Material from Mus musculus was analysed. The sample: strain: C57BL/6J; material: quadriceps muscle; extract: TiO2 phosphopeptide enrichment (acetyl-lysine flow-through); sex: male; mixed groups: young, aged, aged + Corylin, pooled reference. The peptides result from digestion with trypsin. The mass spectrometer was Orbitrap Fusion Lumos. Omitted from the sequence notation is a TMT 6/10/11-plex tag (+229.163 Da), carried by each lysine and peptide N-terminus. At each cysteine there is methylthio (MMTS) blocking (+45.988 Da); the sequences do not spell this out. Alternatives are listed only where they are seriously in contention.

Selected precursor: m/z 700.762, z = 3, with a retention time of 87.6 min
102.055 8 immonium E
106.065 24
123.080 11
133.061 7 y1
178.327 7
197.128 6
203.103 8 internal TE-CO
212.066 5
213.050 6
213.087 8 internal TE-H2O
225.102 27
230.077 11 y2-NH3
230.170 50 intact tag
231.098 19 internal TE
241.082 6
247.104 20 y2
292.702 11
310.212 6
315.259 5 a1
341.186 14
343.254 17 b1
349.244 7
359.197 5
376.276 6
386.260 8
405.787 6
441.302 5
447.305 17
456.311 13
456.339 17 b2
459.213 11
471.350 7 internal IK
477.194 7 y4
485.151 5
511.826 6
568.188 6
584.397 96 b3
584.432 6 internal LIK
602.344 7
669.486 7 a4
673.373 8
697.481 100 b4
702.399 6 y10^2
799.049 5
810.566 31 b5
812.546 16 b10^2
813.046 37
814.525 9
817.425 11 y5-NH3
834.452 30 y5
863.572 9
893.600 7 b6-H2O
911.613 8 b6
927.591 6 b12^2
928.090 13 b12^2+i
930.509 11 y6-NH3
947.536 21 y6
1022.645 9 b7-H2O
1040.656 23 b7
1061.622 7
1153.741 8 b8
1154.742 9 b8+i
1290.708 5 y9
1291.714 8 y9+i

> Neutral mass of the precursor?
Taking the proton mass 1.00728 off the m/z and then multiplying by 3 gives 2099.264 Da.

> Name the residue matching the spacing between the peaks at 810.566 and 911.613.
The peaks are 101.047 apart, matching threonine (T) with residue mass 101.048.

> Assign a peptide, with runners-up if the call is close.
ILQIITELIKTENN, very strong

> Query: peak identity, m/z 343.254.
Assignment for m/z 343.254: b1, i.e. the first residue (I), charge 1+.

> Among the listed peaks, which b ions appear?
b1, b2, b3, b4, b5, b6, b7, b8, b10 and b12.